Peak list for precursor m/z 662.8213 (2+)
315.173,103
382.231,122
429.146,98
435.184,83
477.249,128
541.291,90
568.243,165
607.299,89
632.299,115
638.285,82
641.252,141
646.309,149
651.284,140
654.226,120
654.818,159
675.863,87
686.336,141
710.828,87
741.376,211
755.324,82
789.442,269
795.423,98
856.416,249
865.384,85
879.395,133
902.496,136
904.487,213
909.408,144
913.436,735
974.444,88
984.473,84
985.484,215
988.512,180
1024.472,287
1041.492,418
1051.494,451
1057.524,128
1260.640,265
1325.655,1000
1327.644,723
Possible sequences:
1) SSVM[Oxidation]DGAIASGVSK (weak, 60%)
2) none of these (weak, 40%)
Observed mass: 1323.628 Da
Annotated peaks:
789.442 → y9+
904.487 → y10+
974.444 → b11-H2O+
1051.494 → y11+

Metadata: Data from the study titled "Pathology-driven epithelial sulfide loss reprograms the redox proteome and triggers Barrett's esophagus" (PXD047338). The specimen is from Homo sapiens. Conditions of this sample: material: esophageal biopsy. Proteins were subjected to digestion with trypsin. The peptides were measured on timsTOF Pro 2.